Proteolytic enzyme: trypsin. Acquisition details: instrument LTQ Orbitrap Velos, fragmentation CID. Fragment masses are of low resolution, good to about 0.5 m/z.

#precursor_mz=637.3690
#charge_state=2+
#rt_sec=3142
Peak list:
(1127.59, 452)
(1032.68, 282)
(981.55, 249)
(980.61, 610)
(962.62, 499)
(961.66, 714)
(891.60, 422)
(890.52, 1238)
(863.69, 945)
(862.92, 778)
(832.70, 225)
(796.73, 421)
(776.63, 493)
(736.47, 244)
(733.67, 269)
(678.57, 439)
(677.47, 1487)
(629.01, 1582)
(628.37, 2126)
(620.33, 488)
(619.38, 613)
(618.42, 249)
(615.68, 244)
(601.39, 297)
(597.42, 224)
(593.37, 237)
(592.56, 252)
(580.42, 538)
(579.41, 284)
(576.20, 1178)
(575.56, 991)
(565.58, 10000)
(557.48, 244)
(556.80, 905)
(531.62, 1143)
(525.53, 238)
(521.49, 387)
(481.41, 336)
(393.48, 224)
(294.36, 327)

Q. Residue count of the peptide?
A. A total of 13 residues.

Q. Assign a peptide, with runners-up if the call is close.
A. GSPAANVGVKVFK (confidence 0.99)

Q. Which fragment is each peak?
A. 565.58 [y11²⁺] | 628.37 [precursor-H2O²⁺] | 677.47 [y6] | 890.52 [y8] | 863.69 [b10-H2O] | 961.66 [y9] | 980.61 [b11] | 580.42 [b7-NH3] | 776.63 [y7] | 1127.59 [b12] | 678.57 [y6 iso1] | 891.60 [y8 iso1] | 521.49 [y4] | 294.36 [y2] | 579.41 [b7-H2O] | 1032.68 [y10] | 981.55 [b11 iso1] | 736.47 [b9-NH3] | 393.48 [y3] | 597.42 [b7]

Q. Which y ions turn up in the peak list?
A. y2, y3, y4, y6, y7, y8, y9, y10 and y11.

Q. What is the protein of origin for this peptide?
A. Transthyretin (TTR, O46375, Bos taurus), residues 42 to 54.

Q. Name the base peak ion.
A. The peak at m/z 565.58 is the ion y11²⁺, which here means the last 11 residues (PAANVGVKVFK), charge 2+.